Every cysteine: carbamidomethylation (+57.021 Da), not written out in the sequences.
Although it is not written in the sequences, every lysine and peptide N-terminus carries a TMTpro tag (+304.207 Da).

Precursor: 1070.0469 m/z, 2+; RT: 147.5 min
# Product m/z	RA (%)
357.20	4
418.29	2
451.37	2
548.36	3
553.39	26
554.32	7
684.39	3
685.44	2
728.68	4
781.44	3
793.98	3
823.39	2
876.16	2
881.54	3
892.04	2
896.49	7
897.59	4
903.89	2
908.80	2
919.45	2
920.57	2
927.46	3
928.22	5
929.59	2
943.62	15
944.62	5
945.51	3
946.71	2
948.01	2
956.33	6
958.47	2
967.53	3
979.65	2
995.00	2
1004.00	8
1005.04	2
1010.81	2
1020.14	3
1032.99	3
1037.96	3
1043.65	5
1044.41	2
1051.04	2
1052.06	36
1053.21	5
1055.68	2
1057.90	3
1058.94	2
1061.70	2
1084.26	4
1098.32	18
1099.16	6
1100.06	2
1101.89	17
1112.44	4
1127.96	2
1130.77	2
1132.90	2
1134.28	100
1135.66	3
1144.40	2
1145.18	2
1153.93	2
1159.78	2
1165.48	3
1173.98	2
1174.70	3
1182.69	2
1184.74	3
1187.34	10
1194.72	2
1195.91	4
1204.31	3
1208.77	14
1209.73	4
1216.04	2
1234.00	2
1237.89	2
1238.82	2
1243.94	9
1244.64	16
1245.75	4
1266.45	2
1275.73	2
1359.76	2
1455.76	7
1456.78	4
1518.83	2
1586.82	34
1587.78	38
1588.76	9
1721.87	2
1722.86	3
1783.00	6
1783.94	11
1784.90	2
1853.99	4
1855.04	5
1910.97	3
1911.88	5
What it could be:
1. IYAEDPSNNFMPVAGPL, probability 90%
PTMs: only the fixed ones
Molecular formula: C91[13C]7H148N20[15N]2O29S
Monoisotopic mass: 2138.0679 Da
Matched intensity: 26%
Cleavages seen: 9 of 16
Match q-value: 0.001
Protein: Methylcrotonoyl-CoA carboxylase subunit alpha, mitochondrial (MCCC1, Q96RQ3)
Protein's organism: Homo sapiens
Observed mass: 2138.079 Da
Specificity: one end was not made by the enzyme
Order not fixed by the main ion series: Y2-E4, P6-N8, N9-F10, P12-V13, P16-L17
Assignments: 357.20 y4; 684.39 y7; 1721.87 y16; 418.29 b1; 781.44 b4; 896.49 b5; 1194.72 b8; 1455.76 b10; 1586.82 b11; 1783.00 b13; 1853.99 b14; 1910.97 b15; 553.39 y6 or a2; 685.44 y7+i; 897.59 b5+i; 1456.78 b10+i; 1587.78 b11+i; 1722.86 y16+i; 1855.04 b14+i

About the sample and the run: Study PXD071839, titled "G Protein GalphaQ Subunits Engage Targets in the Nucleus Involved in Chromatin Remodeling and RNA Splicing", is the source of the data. Sampled organism(s): Homo sapiens. The sample: strain: HEK293A; material: cells; extract: streptavidin pulldown of biotinylated proteins; multiplexed conditions: Galphaq(Q209L)-TurboID, Galphaq(wild type)-TurboID, TurboID-CaaX control. Digestion was done with trypsin. MS/MS on Orbitrap Fusion, fragmentation by CID. Fragment tolerance: 0.5 m/z.